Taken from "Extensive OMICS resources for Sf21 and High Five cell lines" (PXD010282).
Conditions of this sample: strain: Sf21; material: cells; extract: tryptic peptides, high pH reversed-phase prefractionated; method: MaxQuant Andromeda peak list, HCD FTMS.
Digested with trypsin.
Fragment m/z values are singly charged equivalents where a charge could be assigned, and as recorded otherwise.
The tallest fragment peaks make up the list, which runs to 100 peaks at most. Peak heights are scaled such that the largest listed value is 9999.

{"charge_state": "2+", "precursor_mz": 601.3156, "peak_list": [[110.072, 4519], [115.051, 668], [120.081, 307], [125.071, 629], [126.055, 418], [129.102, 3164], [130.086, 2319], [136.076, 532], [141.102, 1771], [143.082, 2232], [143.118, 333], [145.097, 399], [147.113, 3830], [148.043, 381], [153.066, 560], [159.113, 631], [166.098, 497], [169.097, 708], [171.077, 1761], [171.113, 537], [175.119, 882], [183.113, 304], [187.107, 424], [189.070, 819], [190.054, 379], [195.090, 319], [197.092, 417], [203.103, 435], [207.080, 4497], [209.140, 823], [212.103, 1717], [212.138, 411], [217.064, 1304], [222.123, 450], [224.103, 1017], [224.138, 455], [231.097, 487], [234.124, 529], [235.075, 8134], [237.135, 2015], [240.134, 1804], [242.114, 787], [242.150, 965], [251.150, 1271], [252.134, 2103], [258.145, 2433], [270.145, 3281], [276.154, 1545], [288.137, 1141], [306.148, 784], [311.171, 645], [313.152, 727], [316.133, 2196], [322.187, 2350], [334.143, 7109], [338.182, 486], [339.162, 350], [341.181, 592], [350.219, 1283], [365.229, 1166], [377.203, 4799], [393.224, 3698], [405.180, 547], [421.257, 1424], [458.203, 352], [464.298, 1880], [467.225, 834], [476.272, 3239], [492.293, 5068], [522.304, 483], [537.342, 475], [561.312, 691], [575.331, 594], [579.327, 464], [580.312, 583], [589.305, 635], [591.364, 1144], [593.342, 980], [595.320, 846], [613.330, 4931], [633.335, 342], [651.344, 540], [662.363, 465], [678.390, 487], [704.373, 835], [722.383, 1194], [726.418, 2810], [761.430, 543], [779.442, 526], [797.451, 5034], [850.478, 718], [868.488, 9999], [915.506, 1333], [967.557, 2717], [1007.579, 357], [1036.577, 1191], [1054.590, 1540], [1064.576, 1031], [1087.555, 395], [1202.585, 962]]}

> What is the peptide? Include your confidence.
M[+15.9949]SVAALHVTEK
Reliability: 99%
Other contenders: none

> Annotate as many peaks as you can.
147.11,y1
276.15,y2
377.20,y3
476.27,y4
613.33,y5
726.42,y6
797.45,y7
868.49,y8
967.56,y9
1054.59,y10
235.08,b2
334.14,b3
405.18,b4
589.31,b6
129.10,y1-H2O
130.09,y1-NH3
258.15,y2-H2O
595.32,y5-H2O
779.44,y7-H2O
850.48,y8-H2O
1036.58,y10-H2O
171.08,b2-CH4SO
217.06,b2-H2O
270.15,b3-CH4SO
316.13,b3-H2O
341.18,b4-CH4SO
458.20,b5-H2O
662.36,b7-CH4SO
761.43,b8-CH4SO
207.08,a2
306.15,a3
143.08,int(AA)
143.12,int(VA-CO)
159.11,int(SV-CO)
169.10,int(SV-H2O)
171.11,int(VA)
187.11,int(SV)
203.10,int(TE-CO)
209.14,int(HV-CO)
231.10,int(TE)
237.14,int(HV)
242.15,int(VAA)
251.15,int(LH)
322.19,int(ALH)
338.18,int(HVT)
350.22,int(LHV)
393.22,int(AALH)
421.26,int(ALHV)
467.23,int(HVTE)
110.07,H immonium